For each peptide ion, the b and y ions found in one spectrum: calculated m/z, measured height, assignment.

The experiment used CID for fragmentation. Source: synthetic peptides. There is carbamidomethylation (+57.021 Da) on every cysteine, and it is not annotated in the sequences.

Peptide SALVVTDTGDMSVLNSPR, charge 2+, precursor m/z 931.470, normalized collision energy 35
272.160; 11 [b3]
272.172; 11 [y2]
359.204; 132 [y3]
371.229; 120 [b4]
470.297; 177 [b5]
473.247; 254 [y4]
571.345; 89 [b6]
586.331; 999 [y5]
646.301; 65 [y12^2+]
685.399; 244 [y6]
686.372; 179 [b7]
696.825; 27 [y13^2+]
746.359; 43 [y14^2+]
772.431; 364 [y7]
787.420; 295 [b8]
795.893; 118 [y15^2+]
844.441; 123 [b9]
852.435; 104 [y16^2+]
903.472; 434 [y8]
959.468; 232 [b10]
1018.499; 247 [y9]
1075.520; 336 [y10]
1090.509; 285 [b11]
1176.568; 372 [y11]
1177.541; 244 [b12]
1276.609; 500 [b13]
1291.595; 261 [y12]
1389.693; 197 [b14]
1392.642; 494 [y13]
1491.711; 240 [y14]
1503.736; 348 [b15]
1590.768; 201 [b16]
1590.779; 201 [y15]

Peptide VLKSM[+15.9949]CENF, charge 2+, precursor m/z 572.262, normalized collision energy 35
166.086; 29 [y1]
213.160; 254 [b2]
280.129; 149 [y2]
288.165; 3 [b5^2+]
341.255; 100 [b3]
368.180; 4 [b6^2+]
409.172; 35 [y3]
428.287; 43 [b4]
432.701; 29 [b7^2+]
466.186; 11 [y7^2+]
522.728; 184 [y8^2+]
575.322; 46 [b5]
716.238; 41 [y5]
735.353; 102 [b6]
803.270; 591 [y6]
864.395; 336 [b7]
931.365; 999 [y7]
978.438; 153 [b8]
1044.449; 64 [y8]

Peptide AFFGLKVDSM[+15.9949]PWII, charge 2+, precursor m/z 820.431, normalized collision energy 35
245.186; 16 [y2]
366.181; 14 [b3]
382.229; 7 [b7^2+]
423.203; 15 [b4]
431.265; 38 [y3]
439.742; 14 [b8^2+]
483.258; 14 [b9^2+]
528.318; 419 [y4]
536.287; 128 [b5]
605.302; 60 [b11^2+]
609.334; 15 [y10^2+]
664.382; 142 [b6]
675.353; 93 [y5]
698.342; 822 [b12^2+]
711.378; 138 [y12^2+]
754.884; 999 [b13^2+]
762.385; 111 [y6]
763.450; 226 [b7]
877.412; 51 [y7]
878.477; 158 [b8]
965.509; 78 [b9]
976.481; 82 [y8]
1104.576; 75 [y9]
1112.544; 775 [b10]
1209.597; 12 [b11]
1217.660; 15 [y10]
1274.681; 26 [y11]
1395.677; 165 [b12]
1421.750; 13 [y12]
1508.761; 4 [b13]

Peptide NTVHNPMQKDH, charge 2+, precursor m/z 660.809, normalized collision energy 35
216.098; 57 [b2]
271.104; 119 [y2]
315.166; 49 [b3]
332.164; 25 [b6^2+]
378.179; 33 [y6^2+]
399.199; 132 [y3]
435.200; 104 [y7^2+]
452.225; 335 [b4]
503.730; 373 [y8^2+]
525.761; 65 [b9^2+]
527.257; 130 [y4]
553.264; 350 [y9^2+]
566.268; 668 [b5]
583.275; 231 [b10^2+]
603.788; 265 [y10^2+]
663.321; 1 [b6]
755.350; 999 [y6]
794.361; 125 [b7]
869.393; 660 [y7]
922.420; 230 [b8]
1006.452; 553 [y8]
1050.515; 192 [b9]
1105.521; 75 [y9]
1165.542; 472 [b10]
1206.568; 6 [y10]

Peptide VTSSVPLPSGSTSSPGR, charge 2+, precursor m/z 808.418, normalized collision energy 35
232.140; 1 [y2]
288.155; 1 [b3]
329.193; 17 [y3]
375.187; 15 [b4]
416.225; 11 [y4]
418.199; 1 [y9^2+]
466.725; 12 [y10^2+]
474.256; 102 [b5]
503.257; 6 [y5]
523.267; 4 [y11^2+]
571.794; 57 [y12^2+]
604.305; 8 [y6]
621.328; 21 [y13^2+]
664.844; 11 [y14^2+]
684.393; 27 [b7]
691.337; 7 [y7]
708.360; 30 [y15^2+]
748.358; 13 [y8]
758.884; 9 [y16^2+]
835.390; 6 [y9]
868.477; 2 [b9]
925.499; 3 [b10]
932.443; 204 [y10]
1012.531; 5 [b11]
1045.527; 14 [y11]
1113.579; 3 [b12]
1142.580; 999 [y12]
1200.611; 6 [b13]
1241.648; 13 [y13]
1287.643; 18 [b14]
1328.680; 4 [y14]
1384.695; 1 [b15]
1415.713; 4 [y15]
1441.717; 4 [b16]

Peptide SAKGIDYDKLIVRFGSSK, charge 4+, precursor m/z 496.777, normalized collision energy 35
147.113; 9 [y1]
159.076; 19 [b2]
229.142; 3 [b5^2+]
234.145; 14 [y2]
260.817; 2 [y7^3+]
263.137; 3 [y5^2+]
287.171; 17 [b3]
321.177; 7 [y3]
326.835; 4 [b9^3+]
336.206; 11 [y9^3+]
341.188; 8 [y6^2+]
344.193; 20 [b4]
364.529; 2 [b10^3+]
368.187; 9 [b7^2+]
378.198; 12 [y4]
378.905; 266 [y10^3+]
390.722; 88 [y7^2+]
402.224; 15 [b11^3+]
417.247; 37 [y11^3+]
425.701; 7 [b8^2+]
435.247; 5 [b12^3+]
447.264; 300 [y8^2+]
457.277; 599 [b5]
487.280; 6 [b13^3+]
489.748; 22 [b9^2+]
503.806; 350 [y9^2+]
525.267; 39 [y5]
536.303; 18 [b14^3+]
546.290; 73 [b10^2+]
547.638; 33 [y14^3+]
555.310; 45 [b15^3+]
566.646; 999 [y15^3+]
567.853; 214 [y10^2+]
572.304; 444 [b6]
584.321; 32 [b16^3+]
602.832; 81 [b11^2+]
609.344; 711 [y16^3+]
613.332; 105 [b17^3+]
625.367; 198 [y11^2+]
633.023; 58 [y17^3+]
652.366; 46 [b12^2+]
681.368; 30 [y6]
706.898; 103 [y12^2+]
730.417; 17 [b13^2+]
735.367; 34 [b7]
764.412; 166 [y13^2+]
780.436; 52 [y7]
820.954; 19 [y14^2+]
832.462; 24 [b15^2+]
849.465; 91 [y15^2+]
850.394; 174 [b8]
875.978; 6 [b16^2+]
893.520; 22 [y8]
913.512; 1 [y16^2+]
919.494; 2 [b17^2+]
949.031; 1 [y17^2+]
978.489; 21 [b9]
1006.604; 12 [y9]
1134.699; 1 [y10]
1204.657; 1 [b11]
1249.726; 1 [y11]
1412.790; 1 [y12]

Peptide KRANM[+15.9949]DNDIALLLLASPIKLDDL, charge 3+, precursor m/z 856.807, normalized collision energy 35
247.129; 10 [y2]
285.203; 2 [b2]
302.171; 3 [y5^2+]
309.163; 1 [b5^2+]
356.240; 4 [b3]
362.156; 11 [y3]
407.239; 3 [y7^2+]
470.283; 4 [b4]
475.240; 11 [y4]
481.211; 8 [b8^2+]
486.274; 5 [y9^2+]
537.753; 5 [b9^2+]
573.272; 14 [b10^2+]
599.358; 8 [y11^2+]
603.335; 54 [y5]
617.319; 5 [b5]
629.814; 18 [b11^2+]
686.356; 85 [b12^2+]
712.442; 15 [y13^2+]
716.419; 15 [y6]
732.346; 16 [b6]
742.898; 81 [b13^2+]
747.961; 14 [y14^2+]
799.440; 253 [b14^2+]
804.503; 19 [y15^2+]
813.472; 999 [y7]
834.959; 388 [b15^2+]
846.389; 14 [b7]
862.016; 2 [y16^2+]
878.475; 261 [b16^2+]
900.504; 106 [y8]
919.038; 7 [y17^2+]
961.416; 9 [b8]
971.541; 62 [y9]
976.551; 4 [y18^2+]
983.543; 231 [b18^2+]
1047.591; 134 [b19^2+]
1074.500; 11 [b9]
1084.625; 27 [y10]
1107.090; 12 [y20^2+]
1142.609; 4 [y21^2+]
1145.537; 10 [b10]
1197.709; 9 [y11]
1220.659; 102 [y22^2+]
1258.621; 5 [b11]
1310.793; 5 [y12]
1371.705; 5 [b12]
1423.877; 2 [y13]
1484.789; 5 [b13]
1494.914; 1 [y14]
1597.873; 1 [b14]
1607.998; 1 [y15]
1668.910; 1 [b15]
1837.068; 1 [y17]

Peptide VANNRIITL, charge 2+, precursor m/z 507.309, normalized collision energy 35
171.113; 18 [b2]
233.150; 552 [y2]
278.154; 1 [b5^2+]
285.156; 7 [b3]
334.696; 16 [b6^2+]
346.234; 59 [y3]
365.235; 1 [y6^2+]
391.238; 58 [b7^2+]
399.199; 9 [b4]
422.256; 49 [y7^2+]
441.761; 479 [b8^2+]
457.775; 19 [y8^2+]
459.318; 28 [y4]
555.300; 58 [b5]
615.419; 10 [y5]
668.384; 185 [b6]
729.462; 14 [y6]
781.468; 999 [b7]
843.505; 97 [y7]
882.516; 89 [b8]
914.542; 13 [y8]

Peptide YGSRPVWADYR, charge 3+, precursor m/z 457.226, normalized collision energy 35
169.595; 24 [y2^2+]
175.119; 13 [y1]
221.092; 74 [b2]
227.108; 10 [y3^2+]
232.616; 6 [b4^2+]
262.627; 48 [y4^2+]
281.143; 9 [b5^2+]
308.124; 41 [b3]
330.677; 66 [b6^2+]
338.182; 995 [y2]
355.666; 107 [y5^2+]
405.201; 4 [y6^2+]
423.716; 8 [b7^2+]
453.209; 1 [y3]
459.235; 4 [b8^2+]
464.225; 31 [b4]
516.749; 450 [b9^2+]
524.246; 341 [y4]
531.778; 36 [y8^2+]
561.278; 5 [b5]
575.294; 521 [y9^2+]
598.280; 9 [b10^2+]
603.804; 999 [y10^2+]
660.346; 194 [b6]
710.326; 114 [y5]
809.394; 5 [y6]
846.426; 39 [b7]
906.447; 4 [y7]
917.463; 2 [b8]
1032.490; 1 [b9]

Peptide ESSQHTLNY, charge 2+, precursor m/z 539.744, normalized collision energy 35
182.081; 748 [y1]
217.082; 51 [b2]
285.119; 12 [b5^2+]
296.124; 995 [y2]
304.114; 1 [b3]
324.161; 14 [y5^2+]
388.190; 10 [y6^2+]
392.185; 28 [b7^2+]
409.208; 132 [y3]
431.706; 494 [y7^2+]
432.173; 111 [b4]
449.207; 999 [b8^2+]
475.222; 46 [y8^2+]
510.256; 91 [y4]
569.231; 92 [b5]
647.315; 107 [y5]
670.279; 60 [b6]
775.373; 37 [y6]
783.363; 675 [b7]
862.405; 293 [y7]
897.406; 403 [b8]
949.437; 12 [y8]

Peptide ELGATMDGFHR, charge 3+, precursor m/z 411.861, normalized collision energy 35
175.119; 2 [y1]
230.127; 2 [y3^2+]
243.134; 14 [b2]
258.638; 31 [y4^2+]
300.155; 2 [b3]
312.178; 5 [y2]
316.151; 66 [y5^2+]
371.193; 4 [b4]
381.671; 213 [y6^2+]
432.195; 999 [y7^2+]
459.246; 4 [y3]
467.714; 65 [y8^2+]
472.240; 4 [b5]
496.224; 422 [y9^2+]
516.268; 5 [y4]
552.766; 2 [y10^2+]
631.295; 7 [y5]
718.308; 1 [b7]
762.335; 1 [y6]